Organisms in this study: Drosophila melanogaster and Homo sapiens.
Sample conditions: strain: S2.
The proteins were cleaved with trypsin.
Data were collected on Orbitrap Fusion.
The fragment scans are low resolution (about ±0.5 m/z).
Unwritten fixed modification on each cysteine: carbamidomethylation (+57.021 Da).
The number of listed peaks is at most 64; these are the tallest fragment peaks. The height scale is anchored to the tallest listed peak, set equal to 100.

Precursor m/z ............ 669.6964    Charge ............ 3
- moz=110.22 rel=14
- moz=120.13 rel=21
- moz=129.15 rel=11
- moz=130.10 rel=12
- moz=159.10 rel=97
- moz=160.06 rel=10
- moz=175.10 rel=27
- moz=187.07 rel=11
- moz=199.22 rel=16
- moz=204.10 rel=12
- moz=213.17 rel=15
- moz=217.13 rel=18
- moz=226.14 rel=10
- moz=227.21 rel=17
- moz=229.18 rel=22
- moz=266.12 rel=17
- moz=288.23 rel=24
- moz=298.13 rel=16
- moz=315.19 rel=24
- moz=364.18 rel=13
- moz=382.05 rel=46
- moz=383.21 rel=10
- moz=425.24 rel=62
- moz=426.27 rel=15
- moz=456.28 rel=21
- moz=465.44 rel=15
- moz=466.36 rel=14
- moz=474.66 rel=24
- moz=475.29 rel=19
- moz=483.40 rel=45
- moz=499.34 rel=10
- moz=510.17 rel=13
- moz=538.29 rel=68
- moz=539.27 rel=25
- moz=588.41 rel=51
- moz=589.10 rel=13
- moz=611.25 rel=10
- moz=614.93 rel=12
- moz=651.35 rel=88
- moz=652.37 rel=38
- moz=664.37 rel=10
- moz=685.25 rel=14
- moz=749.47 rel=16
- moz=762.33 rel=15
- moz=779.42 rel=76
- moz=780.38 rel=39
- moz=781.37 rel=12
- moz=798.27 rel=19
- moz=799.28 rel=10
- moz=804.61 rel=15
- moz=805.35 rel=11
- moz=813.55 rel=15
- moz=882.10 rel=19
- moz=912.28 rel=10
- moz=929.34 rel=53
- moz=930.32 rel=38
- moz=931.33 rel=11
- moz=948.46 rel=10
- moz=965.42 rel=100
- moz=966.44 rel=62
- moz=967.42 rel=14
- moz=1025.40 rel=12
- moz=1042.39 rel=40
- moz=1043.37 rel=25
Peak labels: y(1) +R = 175.10 | y(2) +I = 288.23 | y(3) +H = 425.24 | y(3)(2+) = 213.17 | y(4) +L = 538.29 | y(5) +L = 651.35 | y(6) +Q = 779.42 | y(7) +W = 965.42 | y(7)(2+) = 483.40 | y(12)(2+) = 749.47 | y(13)(2+) +Q = 813.55 | y(14)(2+) +H = 882.10 | y(14)(3+) = 588.41 | b(3) +MLH = 382.05 | b(4) +Q = 510.17 | b(5) +T = 611.25 | b(8) +FNG = 929.34 | b(8)(2+) = 465.44 | b(9) +I = 1042.39 | b(10)(2+) +W = 614.93 | y(7)-NH3 = 948.46 | b(3)-H2O = 364.18 | b(8)-H2O(2+) = 456.28 | a(2) = 217.13 | imm F = 120.13 | imm W = 159.10 | b(3) 13C = 383.21 | y(3) 13C = 426.27 | y(4) 13C = 539.27 | y(5) 13C = 652.37 | y(6) 13C = 780.38 | b(8) 13C = 930.32 | y(7) 13C = 966.44 | b(9) 13C = 1043.37
ID: MLHQTFNGIWQLLHIR (confidence 0.99)
Formula: C93H143N27O21S
Theoretical neutral mass: 2006.0673 Da
Explained intensity: 74%
Cleavages seen: 12 of 15
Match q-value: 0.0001
Neutral mass: 2006.067 Da